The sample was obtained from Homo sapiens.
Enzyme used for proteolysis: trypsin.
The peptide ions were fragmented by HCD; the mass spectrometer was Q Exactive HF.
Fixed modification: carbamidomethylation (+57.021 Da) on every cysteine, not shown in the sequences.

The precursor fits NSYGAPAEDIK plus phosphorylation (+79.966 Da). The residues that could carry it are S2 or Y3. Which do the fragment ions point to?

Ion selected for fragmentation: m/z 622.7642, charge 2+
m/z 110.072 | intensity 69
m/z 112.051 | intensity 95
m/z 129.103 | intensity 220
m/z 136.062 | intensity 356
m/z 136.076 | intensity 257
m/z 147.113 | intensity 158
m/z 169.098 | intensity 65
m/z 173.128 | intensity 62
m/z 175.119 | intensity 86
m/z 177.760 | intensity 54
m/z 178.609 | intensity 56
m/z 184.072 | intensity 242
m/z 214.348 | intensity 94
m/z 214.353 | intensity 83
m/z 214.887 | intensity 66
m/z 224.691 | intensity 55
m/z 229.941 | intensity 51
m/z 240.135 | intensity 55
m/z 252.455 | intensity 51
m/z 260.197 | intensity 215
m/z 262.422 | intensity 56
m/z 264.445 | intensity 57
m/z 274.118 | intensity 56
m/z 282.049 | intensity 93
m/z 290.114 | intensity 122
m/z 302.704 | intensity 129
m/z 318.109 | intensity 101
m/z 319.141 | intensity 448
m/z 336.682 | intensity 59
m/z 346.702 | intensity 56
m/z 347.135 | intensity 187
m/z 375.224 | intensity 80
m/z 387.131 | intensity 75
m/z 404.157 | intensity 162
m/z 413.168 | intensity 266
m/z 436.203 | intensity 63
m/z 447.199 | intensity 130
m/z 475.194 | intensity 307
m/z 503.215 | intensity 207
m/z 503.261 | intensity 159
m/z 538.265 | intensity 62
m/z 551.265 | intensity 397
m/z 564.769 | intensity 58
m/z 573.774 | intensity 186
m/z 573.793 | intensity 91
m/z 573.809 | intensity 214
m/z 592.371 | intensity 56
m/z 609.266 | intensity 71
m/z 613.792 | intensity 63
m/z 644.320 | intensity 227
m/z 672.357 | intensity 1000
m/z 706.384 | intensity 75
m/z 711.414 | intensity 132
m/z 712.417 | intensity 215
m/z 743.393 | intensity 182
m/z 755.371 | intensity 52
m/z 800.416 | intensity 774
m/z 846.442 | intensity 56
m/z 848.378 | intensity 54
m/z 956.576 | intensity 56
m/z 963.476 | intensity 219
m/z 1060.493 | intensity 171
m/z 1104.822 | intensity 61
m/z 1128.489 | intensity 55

A modification at S2 accounts for b(2) at 282.049 and y(9) at 963.476, whereas one at Y3 does not. The residue carrying it is S2: NS[Phospho]YGAPAEDIK.

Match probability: 99%
Assigned peaks: y(1)-H2O at 129.103, Y immonium at 136.076, y(1) at 147.113, int. AP at 169.098, b(2)-H3PO4 at 184.072, int. APA at 240.135, y(2) at 260.197, b(2) at 282.049, y(6)++ at 336.682, b(3)-H3PO4 at 347.135, y(3) at 375.224, b(4)-H3PO4 at 404.157, int. PAED at 413.168, b(5)-H3PO4 at 475.194, prec-H3PO4++ at 573.774, y(6) at 672.357, y(7) at 743.393, y(8) at 800.416, y(9) at 963.476